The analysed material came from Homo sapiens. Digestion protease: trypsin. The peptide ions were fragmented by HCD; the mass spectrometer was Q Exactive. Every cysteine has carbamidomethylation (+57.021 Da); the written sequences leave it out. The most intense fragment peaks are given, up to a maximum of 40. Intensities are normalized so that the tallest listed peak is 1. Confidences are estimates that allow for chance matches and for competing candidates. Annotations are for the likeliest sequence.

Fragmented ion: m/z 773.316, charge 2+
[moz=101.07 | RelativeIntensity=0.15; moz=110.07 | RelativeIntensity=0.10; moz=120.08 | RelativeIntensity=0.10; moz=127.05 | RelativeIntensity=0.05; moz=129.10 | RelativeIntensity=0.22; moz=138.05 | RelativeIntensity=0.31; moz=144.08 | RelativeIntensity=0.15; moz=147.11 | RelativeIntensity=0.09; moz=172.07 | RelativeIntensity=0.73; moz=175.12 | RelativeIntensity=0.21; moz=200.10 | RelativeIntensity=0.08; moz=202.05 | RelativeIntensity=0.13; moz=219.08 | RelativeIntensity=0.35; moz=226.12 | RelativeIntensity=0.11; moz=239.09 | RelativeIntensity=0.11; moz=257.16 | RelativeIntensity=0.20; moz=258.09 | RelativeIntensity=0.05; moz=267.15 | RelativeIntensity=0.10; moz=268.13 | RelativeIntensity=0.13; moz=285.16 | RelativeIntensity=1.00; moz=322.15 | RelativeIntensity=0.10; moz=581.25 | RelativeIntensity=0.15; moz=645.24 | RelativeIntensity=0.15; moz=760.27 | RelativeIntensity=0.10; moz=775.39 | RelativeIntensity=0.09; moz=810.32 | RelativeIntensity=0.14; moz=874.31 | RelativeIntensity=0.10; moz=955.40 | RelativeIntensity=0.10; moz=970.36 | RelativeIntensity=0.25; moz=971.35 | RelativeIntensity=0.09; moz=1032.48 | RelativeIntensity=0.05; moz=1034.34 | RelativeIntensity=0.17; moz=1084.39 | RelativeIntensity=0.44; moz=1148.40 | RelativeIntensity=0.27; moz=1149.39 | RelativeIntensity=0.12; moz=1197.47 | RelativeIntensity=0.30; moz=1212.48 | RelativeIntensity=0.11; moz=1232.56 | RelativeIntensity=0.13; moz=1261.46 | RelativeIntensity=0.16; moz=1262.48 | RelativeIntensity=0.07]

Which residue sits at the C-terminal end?
Arginine, symbol R.

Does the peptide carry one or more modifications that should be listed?
Yes, it bears oxidation on M11.

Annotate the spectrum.
175.12 y1, 322.15 y2, 645.24 y4, 760.27 y5, 874.31 y6, 1034.34 y7, 1148.40 y8, 1261.46 y9, 172.07 b2, 285.16 b3, 581.25 y4-CH4SO, 810.32 y6-CH4SO, 1084.39 y8-CH4SO, 1197.47 y9-CH4SO, 267.15 b3-H2O, 268.13 b3-NH3, 144.08 a2, 257.16 a3

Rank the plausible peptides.
NGLLNCNDCYM[Oxidation]R
Est. probability: 0.99
Runners-up: none in contention

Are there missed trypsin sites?
No missed sites.

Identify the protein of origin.
LIM and calponin homology domains-containing protein 1 (LIMCH1, Q9UPQ0), residues 1062 to 1073.